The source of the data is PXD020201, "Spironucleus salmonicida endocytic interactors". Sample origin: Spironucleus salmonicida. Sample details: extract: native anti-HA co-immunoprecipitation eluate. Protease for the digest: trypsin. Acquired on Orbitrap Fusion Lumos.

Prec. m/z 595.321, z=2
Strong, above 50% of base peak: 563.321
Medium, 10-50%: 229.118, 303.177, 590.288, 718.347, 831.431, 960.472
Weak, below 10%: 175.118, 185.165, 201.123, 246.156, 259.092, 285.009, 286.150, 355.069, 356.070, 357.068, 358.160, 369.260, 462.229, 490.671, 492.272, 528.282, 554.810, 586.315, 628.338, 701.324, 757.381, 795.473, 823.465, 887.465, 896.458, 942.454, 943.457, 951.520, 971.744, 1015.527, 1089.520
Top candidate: IVREM(ox)LEQR
Match confidence: high, 90%
Could also be: none in contention
Modifications: oxidation on M5
Formula: C49H88N16O16S
Monoisotopic mass: 1188.6285 Da
Intensity explained: 54%
Cleavages seen: 3 of 8
Species: Spironucleus salmonicida
Precursor neutral mass: 1188.627 Da
Explained peaks: 175.118 -> y1; 185.165 -> a2; 286.150 -> y2-NH3; 303.177 -> y2; 369.260 -> b3; 528.282 -> y4-NH3; 563.321 -> precursor-CH4SO(2+); 586.315 -> precursor-H2O(2+); 628.338 -> y5-CH4SO; 757.381 -> y6-CH4SO; 823.465 -> b7-CH4SO; 887.465 -> b7; 951.520 -> b8-CH4SO; 1015.527 -> b8
Probable co-eluting peptide: VEELQQSEAR [z=2] - 229.118 -> b2; 246.156 -> y2; 358.160 -> b3; 462.229 -> y4; 590.288 -> y5; 718.347 -> y6; 831.431 -> y7; 960.472 -> y8; 1089.520 -> y9